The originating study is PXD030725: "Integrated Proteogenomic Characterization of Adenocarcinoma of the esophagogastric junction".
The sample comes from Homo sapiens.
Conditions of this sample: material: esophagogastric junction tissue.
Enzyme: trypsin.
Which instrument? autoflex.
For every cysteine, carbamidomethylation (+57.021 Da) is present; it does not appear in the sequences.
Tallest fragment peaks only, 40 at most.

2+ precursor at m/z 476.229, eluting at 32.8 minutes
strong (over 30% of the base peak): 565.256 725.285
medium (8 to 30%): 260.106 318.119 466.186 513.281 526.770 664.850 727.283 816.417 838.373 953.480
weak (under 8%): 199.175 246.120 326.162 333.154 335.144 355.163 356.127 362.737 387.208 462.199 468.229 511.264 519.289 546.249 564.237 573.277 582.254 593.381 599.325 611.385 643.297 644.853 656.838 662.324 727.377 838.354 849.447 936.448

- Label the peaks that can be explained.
  260.106 internal CV, 318.119 y2-NH3, 335.144 y2, 387.208 b3, 466.186 y3, 565.256 y4, 725.285 y5, 838.373 y6

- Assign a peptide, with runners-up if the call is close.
  1. LLCVMCR, 0.99

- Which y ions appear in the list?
  y2, y3, y4, y5 and y6.

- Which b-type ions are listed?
  b3.

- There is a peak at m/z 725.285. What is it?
  The ion y5 gives the peak at m/z 725.285; it corresponds to the last 5 residues (CVMCR), charge 1+.